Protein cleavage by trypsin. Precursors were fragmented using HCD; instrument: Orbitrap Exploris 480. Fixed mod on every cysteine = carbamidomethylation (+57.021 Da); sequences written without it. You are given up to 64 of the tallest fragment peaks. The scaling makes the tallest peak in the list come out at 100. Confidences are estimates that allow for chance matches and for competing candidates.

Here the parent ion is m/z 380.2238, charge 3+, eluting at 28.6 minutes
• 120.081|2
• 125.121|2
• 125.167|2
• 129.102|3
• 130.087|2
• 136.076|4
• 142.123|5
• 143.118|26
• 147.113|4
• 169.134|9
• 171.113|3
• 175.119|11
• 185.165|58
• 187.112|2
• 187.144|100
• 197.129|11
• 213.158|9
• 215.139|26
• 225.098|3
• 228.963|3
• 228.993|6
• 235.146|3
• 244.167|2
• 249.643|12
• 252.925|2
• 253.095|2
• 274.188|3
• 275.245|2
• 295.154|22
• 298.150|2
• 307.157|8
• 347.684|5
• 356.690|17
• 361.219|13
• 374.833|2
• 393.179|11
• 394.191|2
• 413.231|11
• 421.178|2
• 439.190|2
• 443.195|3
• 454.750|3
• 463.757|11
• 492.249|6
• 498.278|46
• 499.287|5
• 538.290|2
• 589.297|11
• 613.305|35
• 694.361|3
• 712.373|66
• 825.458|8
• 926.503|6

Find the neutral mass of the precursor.
1137.650 Da, from (m/z − 1.00728) × 3.

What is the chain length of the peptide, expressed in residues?
Residues: 10.

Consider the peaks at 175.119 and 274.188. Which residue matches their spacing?
Between the peaks lies a gap of 99.069, matching valine (V), for which the residue mass is 99.068.

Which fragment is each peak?
y1 at 175.119; y2 at 274.188; y3 at 361.219; y4 at 498.278; y4²⁺ at 249.643; y5 at 613.305; y5²⁺ at 307.157; y6 at 712.373; y6²⁺ at 356.690; y7 at 825.458; y7²⁺ at 413.231; y8 at 926.503; y8²⁺ at 463.757; b2 at 213.158; y5-H2O²⁺ at 298.150; y6-H2O at 694.361; y6-H2O²⁺ at 347.684; y8-H2O²⁺ at 454.750; a2 at 185.165; internal IT-CO at 187.144; internal IT-H2O at 197.129; internal IT at 215.139; internal HS at 225.098; internal DH at 253.095

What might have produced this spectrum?
VITIVDHSVR
Conf.: 99%

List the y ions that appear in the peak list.
y1, y2, y3, y4, y5, y6, y7 and y8.